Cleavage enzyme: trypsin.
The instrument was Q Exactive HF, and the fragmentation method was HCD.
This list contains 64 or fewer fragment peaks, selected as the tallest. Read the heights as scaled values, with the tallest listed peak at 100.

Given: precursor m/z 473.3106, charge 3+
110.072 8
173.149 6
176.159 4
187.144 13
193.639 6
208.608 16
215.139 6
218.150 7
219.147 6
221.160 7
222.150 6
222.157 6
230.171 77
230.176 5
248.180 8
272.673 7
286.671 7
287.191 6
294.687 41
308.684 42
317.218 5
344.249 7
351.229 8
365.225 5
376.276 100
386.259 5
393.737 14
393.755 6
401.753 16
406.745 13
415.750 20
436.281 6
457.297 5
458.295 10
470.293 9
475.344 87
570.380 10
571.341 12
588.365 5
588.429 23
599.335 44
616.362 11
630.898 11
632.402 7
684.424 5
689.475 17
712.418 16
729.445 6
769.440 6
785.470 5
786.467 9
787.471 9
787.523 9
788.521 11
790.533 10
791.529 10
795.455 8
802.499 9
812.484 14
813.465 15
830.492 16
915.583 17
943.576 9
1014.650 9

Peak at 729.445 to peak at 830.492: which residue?
The gap amounts to 101.047; the matching residue is threonine (T) at residue mass 101.048.

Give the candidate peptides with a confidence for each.
(tmt)-RTEITIVK(tmt) (99%)

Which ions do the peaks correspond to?
  376.276 y1+ +K(tmt)
  475.344 y2+ +V
  588.429 y3+ +I
  689.475 y4+ +T
  193.639 b1++ +(tmt)-R
  616.362 b3+ +TE
  308.684 b3++
  729.445 b4+ +I
  365.225 b4++
  830.492 b5+ +T
  415.750 b5++
  943.576 b6+ +I
  457.297 y6-H2O++
  470.293 b2-NH3+
  599.335 b3-NH3+
  712.418 b4-NH3+
  812.484 b5-H2O+
  813.465 b5-NH3+
  406.745 b5-H2O++
  588.365 a3+
  802.499 a5+
  915.583 a6+
  187.144 IT-CO internal
  215.139 IT internal
  230.171 tag ion

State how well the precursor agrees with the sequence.
The expected m/z is 473.3096, making the error +2.1 ppm.